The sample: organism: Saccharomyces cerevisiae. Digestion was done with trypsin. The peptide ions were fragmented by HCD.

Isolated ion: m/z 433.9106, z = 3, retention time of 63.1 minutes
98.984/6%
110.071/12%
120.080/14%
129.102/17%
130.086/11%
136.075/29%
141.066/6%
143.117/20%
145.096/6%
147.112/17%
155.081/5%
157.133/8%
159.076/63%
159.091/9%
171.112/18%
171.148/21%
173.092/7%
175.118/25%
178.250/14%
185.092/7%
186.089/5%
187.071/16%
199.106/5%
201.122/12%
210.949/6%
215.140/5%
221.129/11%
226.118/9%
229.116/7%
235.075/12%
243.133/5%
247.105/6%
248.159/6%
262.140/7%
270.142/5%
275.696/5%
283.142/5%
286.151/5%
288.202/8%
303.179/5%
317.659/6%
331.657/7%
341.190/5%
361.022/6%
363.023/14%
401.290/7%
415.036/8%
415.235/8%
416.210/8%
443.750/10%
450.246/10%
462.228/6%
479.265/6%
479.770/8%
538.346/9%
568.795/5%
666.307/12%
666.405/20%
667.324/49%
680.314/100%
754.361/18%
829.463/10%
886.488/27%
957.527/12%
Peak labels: {"y1 +R": 175.118, "y2 +I": 288.202, "y3 +I": 401.290, "y4 +H": 538.346, "y6 +GA": 666.405, "y7 +Y": 829.463, "y7++": 415.235, "y8 +G": 886.488, "y8++": 443.750, "y9 +A": 957.527, "y9++": 479.265, "b2 +VA": 171.112, "a2": 143.117, "Imm-H": 110.071, "Imm-Y": 136.075}
Proposed sequence: VAATAGYGAHIIR (confidence 99%)
PTMs: none
Elemental formula: C58H94N18O16
Bonds covered: 9 of 12
Observed mass: 1298.710 Da
Stretches of unproven order: V1-A2, A3-T4, G8-A9